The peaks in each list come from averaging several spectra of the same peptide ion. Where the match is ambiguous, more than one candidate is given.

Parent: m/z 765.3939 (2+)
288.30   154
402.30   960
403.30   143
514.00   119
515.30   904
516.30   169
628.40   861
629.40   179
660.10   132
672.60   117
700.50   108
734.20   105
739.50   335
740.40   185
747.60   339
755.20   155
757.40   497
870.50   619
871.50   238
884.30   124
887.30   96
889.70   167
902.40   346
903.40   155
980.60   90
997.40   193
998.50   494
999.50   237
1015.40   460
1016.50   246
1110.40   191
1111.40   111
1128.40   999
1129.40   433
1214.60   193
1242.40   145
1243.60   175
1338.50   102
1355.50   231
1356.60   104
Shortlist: {"GEESEQIELLNIR": "secure"}
Molecular formula: C64H108N18O25 | Theoretical neutral mass: 1528.7733 Da | Share of listed intensity explained: 87% | Bonds covered: 10 of 12 | Source protein: Putative membrane protein IgaA homolog (yrfF, P45800) | Residues: 176-188 | Organism: Escherichia coli
Labelled peaks: y2 (288.30) | y3 (402.30) | y3 iso1 (403.30) | b5-H2O (514.00) | y4 (515.30) | y4 iso1 (516.30) | y5 (628.40) | y5 iso1 (629.40) | b6 (660.10) | y11++ (672.60) | b7-H2O (755.20) | y6 (757.40) | y7 (870.50) | y7 iso1 (871.50) | b8-H2O (884.30) | b8 (902.40) | b8 iso1 (903.40) | y8-H2O (980.60) | b9-H2O (997.40) | y8 (998.50) | y8 iso1 (999.50) | b9 (1015.40) | b9 iso1 (1016.50) | b10-H2O (1110.40) | b10-H2O iso1 (1111.40) | b10 (1128.40) | b10 iso1 (1129.40) | y10 (1214.60) | b11 (1242.40) | b12-NH3 (1338.50) | b12 (1355.50) | b12 iso1 (1356.60)

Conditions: Material from Escherichia coli was analysed. The experiment used CID for fragmentation. Fragments were measured at unit resolution, so match them within 0.5 m/z.